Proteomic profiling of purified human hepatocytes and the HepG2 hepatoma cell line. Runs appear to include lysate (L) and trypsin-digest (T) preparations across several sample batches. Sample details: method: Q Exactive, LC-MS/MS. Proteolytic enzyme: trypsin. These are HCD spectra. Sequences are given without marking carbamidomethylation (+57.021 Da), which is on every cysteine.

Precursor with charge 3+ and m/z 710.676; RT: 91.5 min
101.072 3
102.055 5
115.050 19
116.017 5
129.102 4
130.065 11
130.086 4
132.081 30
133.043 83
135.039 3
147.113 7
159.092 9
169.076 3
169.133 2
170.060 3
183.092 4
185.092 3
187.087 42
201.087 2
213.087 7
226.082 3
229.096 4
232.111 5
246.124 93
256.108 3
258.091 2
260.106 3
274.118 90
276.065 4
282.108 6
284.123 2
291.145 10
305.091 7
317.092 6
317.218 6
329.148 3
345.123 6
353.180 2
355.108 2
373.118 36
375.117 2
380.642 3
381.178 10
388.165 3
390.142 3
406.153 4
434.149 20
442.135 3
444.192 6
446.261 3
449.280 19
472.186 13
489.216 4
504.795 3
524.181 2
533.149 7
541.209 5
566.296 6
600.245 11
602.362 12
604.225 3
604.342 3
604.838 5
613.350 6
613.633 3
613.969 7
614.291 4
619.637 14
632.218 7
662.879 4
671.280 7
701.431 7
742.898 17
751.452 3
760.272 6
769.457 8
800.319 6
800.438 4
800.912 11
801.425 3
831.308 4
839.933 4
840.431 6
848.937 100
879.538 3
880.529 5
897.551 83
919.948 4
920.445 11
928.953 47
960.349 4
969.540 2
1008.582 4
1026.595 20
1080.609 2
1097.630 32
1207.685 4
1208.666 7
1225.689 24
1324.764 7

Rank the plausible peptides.
SWCPDCVQAEPVVREGLK 99%

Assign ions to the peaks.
{"101.072": "imm Q", "102.055": "imm E", "129.102": "y1-H2O", "130.086": "y1-NH3", "133.043": "imm C(cam)", "147.113": "y1", "159.092": "imm W", "185.092": "internal PD-CO", "201.087": "internal AE", "213.087": "internal PD", "232.111": "internal CV-CO", "246.124": "a2", "256.108": "b2-H2O", "258.091": "internal CP", "260.106": "internal CV", "274.118": "b2", "276.065": "internal DC", "317.218": "y3", "329.148": "internal QAE", "373.118": "internal CPD", "388.165": "internal CVQ", "406.153": "a3", "434.149": "b3", "446.261": "y4", "449.280": "y8++", "472.186": "internal PDCV", "504.795": "y9-H2O++", "533.149": "internal CPDC", "566.296": "y15+++", "600.245": "internal PDCVQ", "602.362": "y5", "604.342": "y11-H2O++", "604.838": "y11-NH3++", "613.350": "y11++", "619.637": "y16+++", "662.879": "y12++", "671.280": "internal PDCVQA", "701.431": "y6", "742.898": "y13++", "839.933": "y15-H2O++", "840.431": "y15-NH3++", "848.937": "y15++", "879.538": "y8-H2O", "880.529": "y8-NH3", "897.551": "y8", "919.948": "y16-H2O++", "920.445": "y16-NH3++", "928.953": "y16++", "1008.582": "y9-H2O", "1026.595": "y9", "1080.609": "y10-NH3", "1097.630": "y10", "1207.685": "y11-H2O", "1208.666": "y11-NH3", "1225.689": "y11", "1324.764": "y12"}